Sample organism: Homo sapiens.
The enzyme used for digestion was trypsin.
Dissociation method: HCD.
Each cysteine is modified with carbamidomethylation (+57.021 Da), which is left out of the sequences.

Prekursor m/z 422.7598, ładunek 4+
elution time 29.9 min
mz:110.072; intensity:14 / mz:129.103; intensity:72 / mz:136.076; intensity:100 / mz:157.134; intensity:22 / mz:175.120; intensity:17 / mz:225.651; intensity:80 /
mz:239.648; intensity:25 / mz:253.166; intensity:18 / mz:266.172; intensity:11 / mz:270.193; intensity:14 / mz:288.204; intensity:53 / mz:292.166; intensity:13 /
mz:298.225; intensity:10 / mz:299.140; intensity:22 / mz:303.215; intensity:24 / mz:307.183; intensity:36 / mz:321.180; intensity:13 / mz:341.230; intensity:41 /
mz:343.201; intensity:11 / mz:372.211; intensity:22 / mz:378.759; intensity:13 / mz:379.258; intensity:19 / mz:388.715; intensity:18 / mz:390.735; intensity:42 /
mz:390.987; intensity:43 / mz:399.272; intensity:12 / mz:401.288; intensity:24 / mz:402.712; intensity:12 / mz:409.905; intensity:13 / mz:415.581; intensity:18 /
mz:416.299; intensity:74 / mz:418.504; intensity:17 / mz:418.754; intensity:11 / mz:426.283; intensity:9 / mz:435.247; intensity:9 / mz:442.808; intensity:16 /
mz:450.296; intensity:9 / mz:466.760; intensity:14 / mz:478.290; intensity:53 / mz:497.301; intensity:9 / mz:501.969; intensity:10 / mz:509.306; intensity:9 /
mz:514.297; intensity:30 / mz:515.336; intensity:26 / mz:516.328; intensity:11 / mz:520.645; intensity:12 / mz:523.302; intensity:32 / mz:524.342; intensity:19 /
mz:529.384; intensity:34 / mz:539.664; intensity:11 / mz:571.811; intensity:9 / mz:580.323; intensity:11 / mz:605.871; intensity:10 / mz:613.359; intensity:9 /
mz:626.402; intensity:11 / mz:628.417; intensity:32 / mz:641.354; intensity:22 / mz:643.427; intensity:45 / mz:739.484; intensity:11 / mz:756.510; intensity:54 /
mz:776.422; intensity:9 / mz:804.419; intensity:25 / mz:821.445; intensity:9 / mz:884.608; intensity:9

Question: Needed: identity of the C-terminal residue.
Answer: That is lysine (K).

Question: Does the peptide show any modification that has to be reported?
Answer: No, none.

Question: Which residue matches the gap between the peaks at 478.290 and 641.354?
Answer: The residue matching the gap of 163.064 is tyrosine (Y), residue mass 163.063.

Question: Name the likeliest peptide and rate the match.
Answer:
* ALRHYYKLNIIRK | 99%

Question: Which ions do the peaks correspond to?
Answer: 110.07 is H immonium, 129.10 is y1-H2O, 136.08 is Y immonium, 157.13 is a2, 239.65 is b4++, 270.19 is int(LR), 292.17 is int(YK), 303.22 is y2, 321.18 is b5++, 341.23 is b3, 378.76 is y6++, 399.27 is y3-NH3, 402.71 is b6++, 416.30 is y3, 418.50 is precursor-NH3++++, 418.75 is precursor-NH3++++ iso1, 442.81 is y7++, 450.30 is a4, 466.76 is b7++, 478.29 is b4, 501.97 is y11+++, 514.30 is b8-H2O++, 523.30 is b8++, 524.34 is y8++, 529.38 is y4, 539.66 is y12+++, 571.81 is b9-NH3++, 580.32 is b9++, 605.87 is y9++, 613.36 is a5, 626.40 is y5-NH3, 641.35 is b5, 643.43 is y5, 739.48 is y6-NH3, 756.51 is y6, 776.42 is a6, 804.42 is b6, 884.61 is y7